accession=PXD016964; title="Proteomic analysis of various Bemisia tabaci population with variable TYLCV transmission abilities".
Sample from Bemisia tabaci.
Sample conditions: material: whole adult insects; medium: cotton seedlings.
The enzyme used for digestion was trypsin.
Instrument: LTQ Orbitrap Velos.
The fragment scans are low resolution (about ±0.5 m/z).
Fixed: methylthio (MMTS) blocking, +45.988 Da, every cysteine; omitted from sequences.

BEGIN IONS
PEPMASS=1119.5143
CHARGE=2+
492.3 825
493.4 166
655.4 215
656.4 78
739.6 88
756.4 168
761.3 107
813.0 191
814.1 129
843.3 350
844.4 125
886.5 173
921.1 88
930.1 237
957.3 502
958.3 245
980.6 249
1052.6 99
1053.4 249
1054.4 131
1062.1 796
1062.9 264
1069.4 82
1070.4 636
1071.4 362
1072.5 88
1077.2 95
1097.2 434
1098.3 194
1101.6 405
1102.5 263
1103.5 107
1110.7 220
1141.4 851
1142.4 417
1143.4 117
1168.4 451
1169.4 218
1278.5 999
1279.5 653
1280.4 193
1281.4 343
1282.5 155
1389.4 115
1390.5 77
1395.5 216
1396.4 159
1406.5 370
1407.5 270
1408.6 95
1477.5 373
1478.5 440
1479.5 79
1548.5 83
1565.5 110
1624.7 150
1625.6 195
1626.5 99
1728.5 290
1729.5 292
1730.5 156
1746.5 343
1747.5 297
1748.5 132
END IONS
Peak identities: 492.3 y4+, 843.3 y7+ +STY, 957.3 y8+ +N, 1070.4 y9+ +L, 1141.4 y10+ +A, 1278.5 y11+ +H, 1406.5 y12+ +Q, 1477.5 y13+ +A, 1624.7 y14+ +F, 813.0 y14++, 886.5 y15++ +F, 930.1 y16++ +S, 1062.1 y18++ +YT, 761.3 b6+, 1097.2 b9+ +AQH, 1168.4 b10+ +A, 1281.4 b11+ +L, 1395.5 b12+ +N, 1746.5 b15+ +STY, 1565.5 b14-H2O+, 1728.5 b15-H2O+, 1110.7 p-H2O++, 493.4 y4+ M+1, 844.4 y7+ M+1, 958.3 y8+ M+1, 1071.4 y9+ M+1, 1098.3 b9+ M+1, 1142.4 y10+ M+1, 1169.4 b10+ M+1, 1279.5 y11+ M+1, 1282.5 b11+ M+1, 1396.4 b12+ M+1, 1407.5 y12+ M+1, 1729.5 b15-H2O+ M+1, 1747.5 b15+ M+1
Sequences that fit:
1. DYTSFFAQHALNSTYPGYR | 99%
Molecular formula: C103H140N26O31; Cleavages seen: 12 of 18; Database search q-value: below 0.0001; Protein: Zasp-like motif domain-containing protein (BEMITA_LOCUS5873, A0A9P0CEX5); Taxon: Bemisia tabaci; Observed mass: 2237.014 Da